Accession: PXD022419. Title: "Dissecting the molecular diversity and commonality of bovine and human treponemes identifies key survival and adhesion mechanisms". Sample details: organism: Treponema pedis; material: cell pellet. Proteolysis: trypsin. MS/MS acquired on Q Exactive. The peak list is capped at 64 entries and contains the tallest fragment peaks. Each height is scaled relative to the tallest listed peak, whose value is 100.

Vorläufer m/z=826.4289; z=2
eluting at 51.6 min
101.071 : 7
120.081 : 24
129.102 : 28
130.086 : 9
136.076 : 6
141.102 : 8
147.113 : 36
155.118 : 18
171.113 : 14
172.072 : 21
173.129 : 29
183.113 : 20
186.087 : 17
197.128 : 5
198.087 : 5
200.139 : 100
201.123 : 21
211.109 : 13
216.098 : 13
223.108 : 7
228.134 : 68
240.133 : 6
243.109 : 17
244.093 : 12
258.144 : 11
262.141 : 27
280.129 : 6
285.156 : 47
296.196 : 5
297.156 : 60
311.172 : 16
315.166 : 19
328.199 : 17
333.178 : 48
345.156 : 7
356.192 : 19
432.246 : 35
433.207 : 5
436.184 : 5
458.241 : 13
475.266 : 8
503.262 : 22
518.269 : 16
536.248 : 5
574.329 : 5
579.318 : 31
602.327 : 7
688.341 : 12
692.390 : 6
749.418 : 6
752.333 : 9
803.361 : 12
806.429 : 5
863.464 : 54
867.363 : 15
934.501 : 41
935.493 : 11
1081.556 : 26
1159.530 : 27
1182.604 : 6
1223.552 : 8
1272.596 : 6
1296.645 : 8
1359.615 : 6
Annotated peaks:
- imm. F, 120.08
- y_1-H2O, 129.10
- y_1-NH3, 130.09
- y_1, 147.11
- b_2, 171.11
- GGG internal, 172.07
- AGG internal, 186.09
- GGL internal, 228.13
- GNA internal, 243.11
- y_2, 262.14
- b_3, 285.16
- y_3-H2O, 315.17
- a_4, 328.20
- y_3, 333.18
- b_4, 356.19
- y_4, 432.25
- FVAD internal, 433.21
- y_5, 579.32
- y_6, 692.39
- y_7, 749.42
- y_8, 806.43
- y_9, 863.46
- y_10, 934.50
- y_11, 1081.56
- y_12, 1182.60
- y_13, 1296.65
Plausible peptides:
1. IGNANTFAGGGLFVADK [99%]
Molecular formula: C74H114N20O23; Theoretical neutral mass: 1650.8366 Da; Precursor mass error: +4.0 ppm; Precursor neutral mass: 1650.843 Da